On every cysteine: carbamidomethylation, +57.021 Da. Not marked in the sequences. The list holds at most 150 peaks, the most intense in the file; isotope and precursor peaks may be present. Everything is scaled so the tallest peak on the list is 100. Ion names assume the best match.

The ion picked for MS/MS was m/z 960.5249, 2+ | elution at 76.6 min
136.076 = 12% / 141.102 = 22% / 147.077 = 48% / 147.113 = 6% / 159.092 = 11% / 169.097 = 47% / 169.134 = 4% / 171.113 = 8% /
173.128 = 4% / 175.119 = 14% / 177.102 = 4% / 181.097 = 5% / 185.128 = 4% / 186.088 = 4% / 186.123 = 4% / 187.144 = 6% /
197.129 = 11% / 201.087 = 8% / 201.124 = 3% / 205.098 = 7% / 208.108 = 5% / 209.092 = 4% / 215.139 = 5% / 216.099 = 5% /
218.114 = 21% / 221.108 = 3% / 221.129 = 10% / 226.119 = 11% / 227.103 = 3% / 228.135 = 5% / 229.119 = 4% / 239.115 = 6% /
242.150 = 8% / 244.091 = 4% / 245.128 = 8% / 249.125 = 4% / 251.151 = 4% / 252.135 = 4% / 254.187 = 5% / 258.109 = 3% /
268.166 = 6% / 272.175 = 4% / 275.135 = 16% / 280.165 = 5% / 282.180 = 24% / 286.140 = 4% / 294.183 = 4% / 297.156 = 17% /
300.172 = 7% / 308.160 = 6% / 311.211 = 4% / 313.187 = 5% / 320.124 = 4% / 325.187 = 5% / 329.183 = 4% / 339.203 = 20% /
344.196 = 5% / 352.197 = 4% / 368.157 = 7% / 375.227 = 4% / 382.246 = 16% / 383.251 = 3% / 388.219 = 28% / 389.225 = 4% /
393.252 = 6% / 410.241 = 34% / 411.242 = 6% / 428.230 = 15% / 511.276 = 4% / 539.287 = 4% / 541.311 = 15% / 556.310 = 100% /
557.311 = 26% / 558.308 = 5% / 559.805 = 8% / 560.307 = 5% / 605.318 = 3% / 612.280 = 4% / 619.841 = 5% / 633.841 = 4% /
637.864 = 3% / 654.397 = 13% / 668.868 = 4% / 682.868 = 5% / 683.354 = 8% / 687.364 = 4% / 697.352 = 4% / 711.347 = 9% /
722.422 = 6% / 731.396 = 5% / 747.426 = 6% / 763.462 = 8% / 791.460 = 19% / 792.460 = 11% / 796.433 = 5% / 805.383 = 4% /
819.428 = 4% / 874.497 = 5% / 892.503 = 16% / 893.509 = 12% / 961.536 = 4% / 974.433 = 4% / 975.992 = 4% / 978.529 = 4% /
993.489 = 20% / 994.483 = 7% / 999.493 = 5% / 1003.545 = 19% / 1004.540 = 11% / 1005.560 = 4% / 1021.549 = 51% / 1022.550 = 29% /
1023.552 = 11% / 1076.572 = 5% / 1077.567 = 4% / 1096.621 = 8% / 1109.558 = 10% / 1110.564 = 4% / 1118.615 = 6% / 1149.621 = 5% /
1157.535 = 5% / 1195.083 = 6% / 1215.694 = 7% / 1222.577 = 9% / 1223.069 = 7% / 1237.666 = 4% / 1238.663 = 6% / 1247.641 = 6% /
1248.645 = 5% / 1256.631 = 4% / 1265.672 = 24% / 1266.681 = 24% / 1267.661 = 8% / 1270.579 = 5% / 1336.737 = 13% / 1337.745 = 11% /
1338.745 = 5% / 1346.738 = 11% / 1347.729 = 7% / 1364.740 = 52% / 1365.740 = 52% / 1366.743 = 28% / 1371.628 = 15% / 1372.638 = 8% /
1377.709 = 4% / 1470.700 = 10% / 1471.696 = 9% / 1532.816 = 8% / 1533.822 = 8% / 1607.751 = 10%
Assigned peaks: int PA-CO 141.102, y1 147.077, imm(W) 159.092, int PA 169.097, int VP-CO 169.134, int LG 171.113, int AL 185.128, int VP 197.129, y2-NH3 201.087, int EP-H2O 209.092, y2 218.114, int EP 227.103, int HT 239.115, int QL 242.150, int PF 245.128, int LH 251.151, y3-NH3 258.109, int VPA 268.166, a2 272.175, y3 275.135, int PAL 282.180, b2 300.172, int ALGA 313.187, int PALG 339.203, int PFV 344.196, int LHT 352.197, int HTE 368.157, y4 388.219, y4 iso1 389.225, int PALGA 410.241, int PALGA iso1 411.242, b3 428.230, b8(2+) 511.276, y6-NH3 539.287, b4 541.311, y6 556.310, y6 iso1 557.311, b9(2+) 559.805, b9(2+) iso1 560.307, b5 654.397, b11(2+) 682.868, b12(2+) 731.396, a6 763.462, b6 791.460, b6 iso1 792.460, b7-H2O 874.497, b7 892.503, b7 iso1 893.509, b8-H2O 1003.545, b8-H2O iso1 1004.540, b8 1021.549, b8 iso1 1022.550, b8 iso2 1023.552, a10 1237.666, a10 iso1 1238.663, b10 1265.672, b10 iso1 1266.681, a11 1336.737, a11 iso1 1337.745, a11 iso2 1338.745, b11-H2O 1346.738, b11-H2O iso1 1347.729, b11 1364.740, b11 iso1 1365.740, b11 iso2 1366.743, b13 1532.816, b13 iso1 1533.822
Candidates, best first:
#1 LWQLLHTEPFVPALGAQ (near certain)
Modifications: none
Calculated mass: 1919.0305 Da
Error: +2.5 ppm
Observed mass: 1919.035 Da

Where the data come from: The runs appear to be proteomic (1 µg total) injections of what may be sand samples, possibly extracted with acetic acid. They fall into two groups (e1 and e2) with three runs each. Digestion enzyme: trypsin. The data were collected using HCD fragmentation.